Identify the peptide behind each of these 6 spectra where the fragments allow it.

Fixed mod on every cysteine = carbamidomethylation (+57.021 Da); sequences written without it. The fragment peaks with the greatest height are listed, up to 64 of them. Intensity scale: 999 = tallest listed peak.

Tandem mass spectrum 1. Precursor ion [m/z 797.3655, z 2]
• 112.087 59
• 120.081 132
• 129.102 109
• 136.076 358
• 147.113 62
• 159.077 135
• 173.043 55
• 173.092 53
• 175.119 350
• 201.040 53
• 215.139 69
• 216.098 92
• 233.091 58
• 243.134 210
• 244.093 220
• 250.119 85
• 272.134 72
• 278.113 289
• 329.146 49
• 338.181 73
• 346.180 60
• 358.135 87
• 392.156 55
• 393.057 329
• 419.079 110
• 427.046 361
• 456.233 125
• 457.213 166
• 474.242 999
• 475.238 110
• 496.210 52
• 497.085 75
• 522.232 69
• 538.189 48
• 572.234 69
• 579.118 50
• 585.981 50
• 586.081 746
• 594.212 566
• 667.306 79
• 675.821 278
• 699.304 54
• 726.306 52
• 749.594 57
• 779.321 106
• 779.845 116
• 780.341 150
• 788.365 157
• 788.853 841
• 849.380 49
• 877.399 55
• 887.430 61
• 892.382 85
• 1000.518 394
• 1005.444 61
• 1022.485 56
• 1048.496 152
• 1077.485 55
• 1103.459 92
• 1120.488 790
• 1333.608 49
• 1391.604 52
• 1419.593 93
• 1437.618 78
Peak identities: 175.119 (y1+ +R) | 346.180 (y3+ +GN) | 474.242 (y4+ +Q) | 887.430 (y8+) | 1000.518 (y9+ +I) | 675.821 (y12++ +NVD(+21.98)) | 244.093 (b2+ +NE) | 358.135 (b3+ +N) | 594.212 (b5+ +VD(+21.98)) | 1120.488 (b10+) | 1419.593 (b13+ +QGN) | 272.134 (y2-NH3+) | 456.233 (y4-H2O+) | 572.234 (y5-NH3+) | 1333.608 (y12-NH3+) | 667.306 (y12-NH3++) | 1103.459 (b10-NH3+) | 216.098 (a2+) | 788.365 (prec-H2O++) | 788.853 (prec-NH3++) | 112.087 (immonium R-NH3)
Rank 1: NENVDIIANDQGNR + a sodium ion in place of a proton (+21.982 Da) (site open) [0.90]
Precursor neutral mass: 1592.716 Da

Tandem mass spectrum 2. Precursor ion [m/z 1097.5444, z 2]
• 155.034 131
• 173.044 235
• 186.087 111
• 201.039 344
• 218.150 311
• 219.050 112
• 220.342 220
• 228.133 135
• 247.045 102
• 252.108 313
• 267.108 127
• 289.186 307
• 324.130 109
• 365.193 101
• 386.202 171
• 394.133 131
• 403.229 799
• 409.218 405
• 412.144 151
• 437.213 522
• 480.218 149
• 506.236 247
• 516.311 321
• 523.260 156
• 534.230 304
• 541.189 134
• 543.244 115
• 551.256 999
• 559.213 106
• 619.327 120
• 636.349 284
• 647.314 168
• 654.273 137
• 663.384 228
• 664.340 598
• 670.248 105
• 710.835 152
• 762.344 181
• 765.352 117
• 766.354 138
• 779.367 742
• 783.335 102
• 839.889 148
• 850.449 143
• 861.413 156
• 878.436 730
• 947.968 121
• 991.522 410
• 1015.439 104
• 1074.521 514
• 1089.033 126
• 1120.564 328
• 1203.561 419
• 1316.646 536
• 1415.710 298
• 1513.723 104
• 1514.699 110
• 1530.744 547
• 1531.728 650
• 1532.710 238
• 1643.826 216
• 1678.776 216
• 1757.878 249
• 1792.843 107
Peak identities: 218.150 (y2+ +AK) | 289.186 (y3+ +A) | 403.229 (y4+ +N) | 516.311 (y5+ +I) | 663.384 (y6+ +F) | 1074.521 (y10+) | 1203.561 (y11+ +E) | 1316.646 (y12+ +L) | 1415.710 (y13+ +V) | 1530.744 (y14+ +D) | 1643.826 (y15+ +I) | 1757.878 (y16+ +N) | 947.968 (y17++ +H) | 437.213 (b4+) | 551.256 (b5+ +N) | 664.340 (b6+ +I) | 779.367 (b7+ +D) | 878.436 (b8+ +V) | 991.522 (b9+ +L) | 1120.564 (b10+ +E) | 710.835 (b13++ +GNE) | 766.354 (b14++ +Q(-17.03)) | 1678.776 (b15+ +F) | 839.889 (b15++) | 386.202 (y4-NH3+) | 1513.723 (y14-NH3+) | 534.230 (b5-NH3+) | 647.314 (b6-NH3+) | 762.344 (b7-NH3+) | 861.413 (b8-NH3+) | 409.218 (a4+) | 523.260 (a5+) | 636.349 (a6+) | 1089.033 (prec-NH3++) | 186.087 (int NA) | 228.133 (int NI) | 252.108 (int HN) | 267.108 (int EH) | 324.130 (int GEH) | 365.193 (int HNI) | 412.144 (int GNEQ(-17.03)) | 480.218 (int HNID)
Rank 1: LGEHNIDVLEGNEQ(-17.03)FINAAK [0.50]; or LGEHNIDVLEGN(-17.03)EQFINAAK [0.20]
Positional isomers that this scan does not fully resolve.
Precursor neutral mass: 2193.074 Da

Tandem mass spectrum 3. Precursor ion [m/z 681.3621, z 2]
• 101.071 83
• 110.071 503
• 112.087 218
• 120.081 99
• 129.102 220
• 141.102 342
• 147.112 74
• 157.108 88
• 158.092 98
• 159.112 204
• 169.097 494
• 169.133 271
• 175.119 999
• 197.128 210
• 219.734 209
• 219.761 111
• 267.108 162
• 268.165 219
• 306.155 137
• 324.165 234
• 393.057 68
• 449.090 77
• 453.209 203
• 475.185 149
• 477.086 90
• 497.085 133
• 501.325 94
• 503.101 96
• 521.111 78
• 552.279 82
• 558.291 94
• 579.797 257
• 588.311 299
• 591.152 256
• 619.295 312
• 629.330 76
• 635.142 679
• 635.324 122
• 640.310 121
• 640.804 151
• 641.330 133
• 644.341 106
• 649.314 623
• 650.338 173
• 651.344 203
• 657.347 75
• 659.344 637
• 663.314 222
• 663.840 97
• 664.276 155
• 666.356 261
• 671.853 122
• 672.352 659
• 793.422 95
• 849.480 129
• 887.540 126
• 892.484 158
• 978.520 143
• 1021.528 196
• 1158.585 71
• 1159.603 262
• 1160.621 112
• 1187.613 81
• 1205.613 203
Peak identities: 175.119 (y1+ +R) | 887.540 (y9+) | 588.311 (y11++ +HE(+21.98)) | 324.165 (b3+ +SVH) | 475.185 (b4+ +E(+21.98)) | 1187.613 (b12+) | 157.108 (y1-H2O+) | 158.092 (y1-NH3+) | 558.291 (y6-H2O+) | 1021.528 (y10-NH3+) | 1158.585 (y11-NH3+) | 579.797 (y11-NH3++) | 629.330 (y12-NH3++) | 169.097 (b2-H2O+) | 306.155 (b3-H2O+) | 159.112 (a2+) | 1159.603 (a12+) | 672.352 (prec-H2O++) | 110.071 (immonium H) | 112.087 (immonium R-NH3)
Rank 1: SVHEVVLVGGSTR + a sodium ion in place of a proton (+21.982 Da) (site open) [0.30]
Precursor neutral mass: 1360.710 Da

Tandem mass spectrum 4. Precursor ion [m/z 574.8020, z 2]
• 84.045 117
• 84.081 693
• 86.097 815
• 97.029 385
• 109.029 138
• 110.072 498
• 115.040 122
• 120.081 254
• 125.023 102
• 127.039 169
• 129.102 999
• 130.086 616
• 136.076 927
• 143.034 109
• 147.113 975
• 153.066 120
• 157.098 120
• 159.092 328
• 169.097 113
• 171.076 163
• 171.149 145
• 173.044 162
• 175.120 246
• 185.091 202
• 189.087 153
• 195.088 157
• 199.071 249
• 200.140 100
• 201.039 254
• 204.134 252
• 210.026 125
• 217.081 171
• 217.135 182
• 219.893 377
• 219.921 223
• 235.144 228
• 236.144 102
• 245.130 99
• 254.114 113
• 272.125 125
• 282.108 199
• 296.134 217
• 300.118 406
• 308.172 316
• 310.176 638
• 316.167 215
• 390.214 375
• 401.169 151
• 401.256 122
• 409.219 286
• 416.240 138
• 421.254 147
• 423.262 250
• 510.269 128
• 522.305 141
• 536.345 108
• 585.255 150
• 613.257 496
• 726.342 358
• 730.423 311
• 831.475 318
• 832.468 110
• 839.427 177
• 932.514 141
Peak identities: 147.113 (y1+ +K) | 310.176 (y2+ +Y) | 423.262 (y3+ +I) | 536.345 (y4+ +I) | 730.423 (y6+ +GH) | 831.475 (y7+ +T) | 416.240 (y7++) | 932.514 (y8+ +T) | 217.081 (b2+ +(+27.99)-ST) | 613.257 (b6+) | 726.342 (b7+ +I) | 839.427 (b8+ +I) | 129.102 (y1-H2O+) | 130.086 (y1-NH3+) | 199.071 (b2-H2O+) | 300.118 (b3-H2O+) | 401.169 (b4-H2O+) | 189.087 (a2+) | 195.088 (int GH) | 296.134 (int TGH) | 308.172 (int GHI) | 409.219 (int TGHI) | 421.254 (int GHII) | 84.081 (immonium K-NH3) | 86.097 (immonium L/I) | 110.072 (immonium H) | 136.076 (immonium Y)
Rank 1: (+27.99)-STTTGHIIYK [0.70]; or S(+27.99)TTTGHIIYK [0.10]; or ST(+27.99)TTGHIIYK [0.10]
Positional isomers that this scan does not fully resolve.
Precursor neutral mass: 1147.589 Da

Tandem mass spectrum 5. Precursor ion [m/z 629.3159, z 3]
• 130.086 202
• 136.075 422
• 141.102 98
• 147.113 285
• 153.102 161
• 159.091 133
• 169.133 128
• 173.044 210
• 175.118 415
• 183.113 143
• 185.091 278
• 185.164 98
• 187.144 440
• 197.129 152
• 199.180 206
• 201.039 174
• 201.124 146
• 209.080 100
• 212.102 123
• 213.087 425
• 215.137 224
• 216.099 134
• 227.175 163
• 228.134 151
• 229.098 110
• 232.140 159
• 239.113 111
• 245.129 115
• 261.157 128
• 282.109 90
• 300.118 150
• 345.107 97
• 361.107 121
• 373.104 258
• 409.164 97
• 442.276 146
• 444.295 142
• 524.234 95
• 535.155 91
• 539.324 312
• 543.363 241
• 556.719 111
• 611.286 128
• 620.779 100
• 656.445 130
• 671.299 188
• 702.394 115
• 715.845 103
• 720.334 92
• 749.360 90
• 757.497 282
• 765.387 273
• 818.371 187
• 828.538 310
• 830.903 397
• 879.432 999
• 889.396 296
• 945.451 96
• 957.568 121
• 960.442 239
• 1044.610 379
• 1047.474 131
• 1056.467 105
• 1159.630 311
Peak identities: 175.118 (y1+ +R) | 232.140 (y2+ +G) | 442.276 (y4+ +PL) | 539.324 (y5+ +P) | 702.394 (y6+ +Y) | 715.845 (y12++) | 765.387 (y13++ +V) | 830.903 (y14++ +M) | 879.432 (y15++ +P) | 136.075 (immonium Y)
Rank 1: KPMVVETFTEYPPLGR with a sodium ion in place of a proton (+21.982 Da) (unlocalised) [0.90]
Precursor neutral mass: 1884.926 Da

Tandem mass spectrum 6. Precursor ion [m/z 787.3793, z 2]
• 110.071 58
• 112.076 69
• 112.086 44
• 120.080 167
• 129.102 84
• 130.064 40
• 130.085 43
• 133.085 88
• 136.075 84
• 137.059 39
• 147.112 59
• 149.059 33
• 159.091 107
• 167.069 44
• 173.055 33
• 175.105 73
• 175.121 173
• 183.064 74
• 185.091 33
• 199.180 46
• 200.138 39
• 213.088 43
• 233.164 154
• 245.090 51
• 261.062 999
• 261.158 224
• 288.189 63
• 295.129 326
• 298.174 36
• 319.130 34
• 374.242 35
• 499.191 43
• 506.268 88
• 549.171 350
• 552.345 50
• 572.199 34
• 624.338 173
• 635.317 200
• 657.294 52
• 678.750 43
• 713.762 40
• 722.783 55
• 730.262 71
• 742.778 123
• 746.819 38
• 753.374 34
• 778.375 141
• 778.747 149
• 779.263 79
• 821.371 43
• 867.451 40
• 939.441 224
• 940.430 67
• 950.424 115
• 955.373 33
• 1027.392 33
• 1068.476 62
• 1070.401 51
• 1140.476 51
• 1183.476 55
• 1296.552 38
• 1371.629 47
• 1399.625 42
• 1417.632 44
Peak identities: 175.121 (y1+ +R) | 506.268 (y4+ +MLS) | 635.317 (y5+ +E) | 821.371 (y7+ +AD) | 950.424 (y8+ +E) | 657.294 (y11++ +ILD(+21.98)) | 261.158 (b2+ +LF) | 374.242 (b3+ +I) | 624.338 (b5+ +LD(+21.98)) | 753.374 (b6+ +E) | 939.441 (b8+ +AD) | 1068.476 (b9+ +E) | 1399.625 (b12+ +MLS) | 1070.401 (y9-NH3+) | 1183.476 (y10-NH3+) | 1296.552 (y11-NH3+) | 233.164 (a2+) | 778.375 (prec-H2O++) | 112.086 (immonium R-NH3) | 120.080 (immonium F)
Rank 1: LFILDEADEMLSR + a sodium ion in place of a proton (+21.982 Da) (site open) [0.90]
Precursor neutral mass: 1572.744 Da

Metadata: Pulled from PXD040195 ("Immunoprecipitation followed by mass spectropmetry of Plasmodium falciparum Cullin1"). The sample was obtained from Plasmodium falciparum 3D7. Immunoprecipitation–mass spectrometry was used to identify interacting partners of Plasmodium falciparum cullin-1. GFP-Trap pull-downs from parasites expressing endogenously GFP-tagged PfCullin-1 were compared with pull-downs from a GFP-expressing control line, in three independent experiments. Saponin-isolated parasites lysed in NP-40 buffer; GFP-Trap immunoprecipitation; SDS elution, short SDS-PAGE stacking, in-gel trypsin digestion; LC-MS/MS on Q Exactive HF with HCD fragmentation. Recorded for this sample: material: parasite lysate (asexual erythrocytic stages); genotype: GFP-expressing control; treatment: GFP-Trap immunoprecipitation; time: asynchronous culture; medium: RPMI 1640-albumax with human erythrocytes; extract: GFP-Trap eluate, in-gel tryptic digest. The peptides come from proteins digested with trypsin. Mass spectrometer: Q Exactive HF. Fragmentation method: HCD.